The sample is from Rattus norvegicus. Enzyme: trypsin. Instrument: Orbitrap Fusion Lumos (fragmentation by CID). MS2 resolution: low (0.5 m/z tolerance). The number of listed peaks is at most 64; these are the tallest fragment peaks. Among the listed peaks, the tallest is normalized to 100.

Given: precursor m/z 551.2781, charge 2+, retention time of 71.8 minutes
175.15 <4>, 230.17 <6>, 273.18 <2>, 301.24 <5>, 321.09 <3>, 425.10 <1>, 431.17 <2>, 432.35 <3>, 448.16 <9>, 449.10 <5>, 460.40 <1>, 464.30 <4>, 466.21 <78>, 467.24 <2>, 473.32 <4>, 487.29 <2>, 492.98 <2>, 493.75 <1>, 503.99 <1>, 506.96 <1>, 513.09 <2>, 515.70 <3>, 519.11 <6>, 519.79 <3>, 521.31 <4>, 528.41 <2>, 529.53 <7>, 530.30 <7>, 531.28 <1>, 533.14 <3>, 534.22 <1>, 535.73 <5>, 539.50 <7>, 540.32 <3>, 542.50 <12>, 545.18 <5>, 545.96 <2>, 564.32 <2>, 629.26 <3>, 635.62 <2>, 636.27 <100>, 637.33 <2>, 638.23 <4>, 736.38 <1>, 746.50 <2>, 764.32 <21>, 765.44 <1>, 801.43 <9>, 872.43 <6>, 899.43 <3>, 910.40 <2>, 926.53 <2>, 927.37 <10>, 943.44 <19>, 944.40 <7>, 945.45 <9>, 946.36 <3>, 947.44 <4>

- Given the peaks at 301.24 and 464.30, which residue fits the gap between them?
  They sit 163.06 apart, and that matches tyrosine (Y) (residue mass 163.06).

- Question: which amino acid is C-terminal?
  Arginine (R).

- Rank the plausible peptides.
  [TMT6plex]-AYGDQYR, 99%

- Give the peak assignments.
  y1 (175.15), a1 (273.18), b1 (301.24), y2-NH3 (321.09), y3-H2O (448.16), b2 (464.30), y3 (466.21), y3 iso1 (467.24), b3 (521.31), prec-H2O^2 (542.50), b4 (636.27), b4 iso1 (637.33), y5 (638.23), b5 (764.32), b5 iso1 (765.44), y6 (801.43), a6 (899.43), b6 (927.37)

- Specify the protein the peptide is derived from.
  Isocitrate dehydrogenase [NADP] cytoplasmic (Idh1, P41562), residues 134 to 140; the same sequence is also encoded elsewhere (other genes: 1).

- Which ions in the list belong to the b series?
  b1, b2, b3, b4, b5 and b6.

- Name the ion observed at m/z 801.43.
  m/z 801.43, ion y6, the last 6 residues (YGDQYR), charge 1+.